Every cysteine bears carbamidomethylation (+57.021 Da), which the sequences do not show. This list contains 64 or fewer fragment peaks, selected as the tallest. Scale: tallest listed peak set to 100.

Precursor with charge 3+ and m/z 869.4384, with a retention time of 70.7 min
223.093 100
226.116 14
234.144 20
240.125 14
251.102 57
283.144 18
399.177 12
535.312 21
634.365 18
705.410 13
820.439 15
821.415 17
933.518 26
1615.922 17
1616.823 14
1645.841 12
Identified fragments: {"234.14": "y2", "535.31": "y5", "705.41": "y7", "820.44": "y8", "933.52": "y9", "251.10": "b2", "226.12": "internal PQ"}
Leading candidate: SYFYSTNKPQEISQLDAVSTLSK
Assignment confidence: high, 90%
Modified residues: none | Formula: C116H180N28O40 | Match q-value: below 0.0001 | Neutral mass: 2605.293 Da | Order not fixed by the main ion series: S1-Y2, F3-Q14, A17-V18, S19-L21, S22-K23

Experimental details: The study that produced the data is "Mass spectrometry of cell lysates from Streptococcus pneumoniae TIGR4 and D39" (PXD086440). Species listed for the study: Streptococcus pneumoniae TIGR4 and Streptococcus pneumoniae D39. Sample details: strain: D39; genotype: wild type; material: cell lysate; extract: size-exclusion fractions 4-5, >10 kDa, SDS-PAGE band. Protease for the digest: trypsin. Instrument | Q Exactive HF.